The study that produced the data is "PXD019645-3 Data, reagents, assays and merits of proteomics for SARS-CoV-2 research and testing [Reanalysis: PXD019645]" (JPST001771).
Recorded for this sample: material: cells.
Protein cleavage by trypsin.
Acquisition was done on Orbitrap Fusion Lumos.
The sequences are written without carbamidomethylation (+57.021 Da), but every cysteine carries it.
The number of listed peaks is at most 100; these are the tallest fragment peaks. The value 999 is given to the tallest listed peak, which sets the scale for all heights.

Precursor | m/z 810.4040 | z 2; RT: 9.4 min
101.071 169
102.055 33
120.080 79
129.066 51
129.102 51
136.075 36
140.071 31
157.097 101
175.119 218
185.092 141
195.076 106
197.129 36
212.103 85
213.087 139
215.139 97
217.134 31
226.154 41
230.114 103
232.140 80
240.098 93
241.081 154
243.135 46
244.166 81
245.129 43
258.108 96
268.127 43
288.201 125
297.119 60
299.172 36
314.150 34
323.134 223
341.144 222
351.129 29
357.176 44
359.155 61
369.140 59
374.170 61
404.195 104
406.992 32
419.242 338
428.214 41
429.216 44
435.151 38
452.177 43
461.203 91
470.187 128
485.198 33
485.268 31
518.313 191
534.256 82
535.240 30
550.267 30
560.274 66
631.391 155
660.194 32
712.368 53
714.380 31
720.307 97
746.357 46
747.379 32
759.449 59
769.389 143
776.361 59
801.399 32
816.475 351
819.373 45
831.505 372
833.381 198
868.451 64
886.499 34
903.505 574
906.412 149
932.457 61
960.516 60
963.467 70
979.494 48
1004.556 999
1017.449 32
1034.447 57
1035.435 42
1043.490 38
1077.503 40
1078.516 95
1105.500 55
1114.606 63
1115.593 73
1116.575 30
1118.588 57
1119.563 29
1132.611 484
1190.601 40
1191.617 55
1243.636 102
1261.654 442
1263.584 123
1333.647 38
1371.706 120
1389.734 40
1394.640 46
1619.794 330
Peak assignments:
  175.119 y1
  288.201 y2
  419.242 y3
  518.313 y4
  631.391 y5
  759.449 y6
  816.475 y7
  903.505 y8
  1004.556 y9
  1132.611 y10
  1261.654 y11
  359.155 b3
  1114.606 y10-H2O
  1115.593 y10-NH3
  1243.636 y11-H2O
  1371.706 y12-H2O
  213.087 b2-H2O
  341.144 b3-H2O
  470.187 b4-H2O
  102.055 a1
  801.399 parent-H2O²⁺
  1619.794 parent
  212.103 TQ-H2O internal
  217.134 ML-CO internal
  230.114 TQ internal
  240.098 QE-H2O internal
  245.129 ML internal
  258.108 QE internal
  299.172 GQL internal
  101.071 immonium Q
Call: ETQEQTSGQLVMLR
Probability: 99%
Calculated mass: 1618.7985 Da
Error: -3.1 ppm
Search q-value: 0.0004
Observed mass: 1618.793 Da